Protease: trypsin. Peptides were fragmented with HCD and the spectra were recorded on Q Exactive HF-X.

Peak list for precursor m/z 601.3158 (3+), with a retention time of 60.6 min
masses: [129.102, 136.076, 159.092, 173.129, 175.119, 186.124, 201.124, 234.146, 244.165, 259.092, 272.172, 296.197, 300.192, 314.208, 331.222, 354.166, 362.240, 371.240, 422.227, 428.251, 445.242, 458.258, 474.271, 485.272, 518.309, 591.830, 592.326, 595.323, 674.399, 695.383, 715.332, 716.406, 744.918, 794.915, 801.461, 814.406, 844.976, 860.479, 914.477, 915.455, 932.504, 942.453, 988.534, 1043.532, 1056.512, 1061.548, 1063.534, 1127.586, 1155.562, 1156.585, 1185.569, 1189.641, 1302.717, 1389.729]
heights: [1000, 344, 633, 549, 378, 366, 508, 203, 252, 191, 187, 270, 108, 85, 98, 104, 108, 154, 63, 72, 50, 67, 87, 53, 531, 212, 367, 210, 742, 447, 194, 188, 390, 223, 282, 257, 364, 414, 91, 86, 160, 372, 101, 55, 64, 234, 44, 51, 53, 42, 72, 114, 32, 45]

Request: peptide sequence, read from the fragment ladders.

With a charge of 3+, the precursor at m/z 601.3158 amounts to 1800.926 Da as a neutral molecule.

y ladder from the C-terminus, baseline water + proton = 19.018:
y1 175.119: +156.101 = R
y2 272.172: +97.053 = P
y3 371.240: +99.068 = V
y4 518.309: +147.069 = F
y(n) 674.399: +156.090 = a gap (could be R, or G + V, in either order)
y(n) 860.479: +186.080 = W
y(n) 988.534: +128.055 = Q
Mass difference, last y ion to MH+: 813.40 = a gap (residues unknown)

b ladder as read from the N-terminus, with a proton (1.007) as the base:
b(n) 715.332: +714.325 = a gap (residues unknown)
b(n) 814.406: +99.074 = V
b(n) 1185.569: +371.163 = a gap (residues unknown)

Given the precursor mass, the b ion at 1185.569 and the y ion at 674.399 break bonds that are 57.03 apart: G
Given the precursor mass, the b ion at 1185.569 and the y ion at 518.309 break bonds that are 99.06 apart: V

So far the sequence reads (714.325 Da)VQWGVFVPR, with masses in place of the unread parts.

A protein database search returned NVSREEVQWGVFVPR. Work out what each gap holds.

714.325 Da is NVSREE, whose residues add up to 714.330.
Peptide mass: 1800.927 Da (calculated).

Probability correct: 99%
Fragment matches:
674.399	y6+
159.092	W immonium
518.309	y4+
860.479	y7+
175.119	y1+
186.124	y3++
814.406	b7+
794.915	y13++
715.332	b6+
272.172	y2+
371.240	y3+
988.534	y8+
1185.569	b10+
422.227	y7-NH3++
Probable co-eluting peptide: LSLVSLKEVEDNLKSK/3 at m/z 601.35, with b2+ 201.124, y2+ 234.146, b3+ 314.208, y3+ 362.240, y8+ 932.504, y9+ 1061.548, y10+ 1189.641